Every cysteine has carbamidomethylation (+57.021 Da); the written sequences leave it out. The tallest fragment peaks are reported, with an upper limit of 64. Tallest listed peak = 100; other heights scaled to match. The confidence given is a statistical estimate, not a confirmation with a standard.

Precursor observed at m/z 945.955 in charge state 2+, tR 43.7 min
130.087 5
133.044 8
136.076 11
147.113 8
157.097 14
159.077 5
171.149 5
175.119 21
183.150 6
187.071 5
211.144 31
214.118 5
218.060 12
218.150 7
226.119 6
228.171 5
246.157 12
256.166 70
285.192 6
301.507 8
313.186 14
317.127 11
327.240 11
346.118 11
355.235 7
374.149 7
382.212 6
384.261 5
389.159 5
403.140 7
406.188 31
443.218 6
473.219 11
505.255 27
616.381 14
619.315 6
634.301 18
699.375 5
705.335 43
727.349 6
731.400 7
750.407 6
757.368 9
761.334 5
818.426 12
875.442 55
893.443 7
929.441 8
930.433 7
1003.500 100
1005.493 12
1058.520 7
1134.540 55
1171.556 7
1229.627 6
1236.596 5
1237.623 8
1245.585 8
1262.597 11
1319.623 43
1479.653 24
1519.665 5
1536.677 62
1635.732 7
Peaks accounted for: {"y1 +R": 175.119, "y2 +A": 246.157, "y3 +C": 406.188, "y4 +V": 505.255, "y5 +E": 634.301, "y6 +A": 705.335, "y7 +I": 818.426, "y8 +G": 875.442, "y10 +GA": 1003.500, "y11 +M": 1134.540, "y12 +Q": 1262.597, "y13 +G": 1319.623, "y14 +C": 1479.653, "y15 +G": 1536.677, "y16 +V": 1635.732, "b2 +VG": 157.097, "b3 +V": 256.166, "b4 +V": 355.235, "b8": 757.368, "y3-NH3": 389.159, "y12-NH3": 1245.585, "a3": 228.171, "a4": 327.240, "internal GC": 218.060, "internal GVVG": 313.186, "internal VGC": 317.127, "internal CGQ": 346.118, "internal VGCG": 374.149, "internal GCGQ": 403.140, "Imm-C(cam)": 133.044}
Likeliest peptide: VGVVGCGQMGAGIAEVCAR - confident, 99%
Chemical formula: C76H131N25O25S3
Cleavages seen: 16 of 18
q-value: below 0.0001
Protein: 3-hydroxybutyryl-CoA dehydrogenase (OGH68_06625, A0ABY6I5A2)
Location: 7-25
Taxon: Streptomyces peucetius
Neutral mass: 1889.895 Da

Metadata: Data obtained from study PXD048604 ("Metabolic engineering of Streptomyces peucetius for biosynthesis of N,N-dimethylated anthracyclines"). organism=Streptomyces peucetius subsp. caesius. Enzyme used for proteolysis: trypsin. The fragmentation method was HCD, and the measurements were made on Q Exactive HF.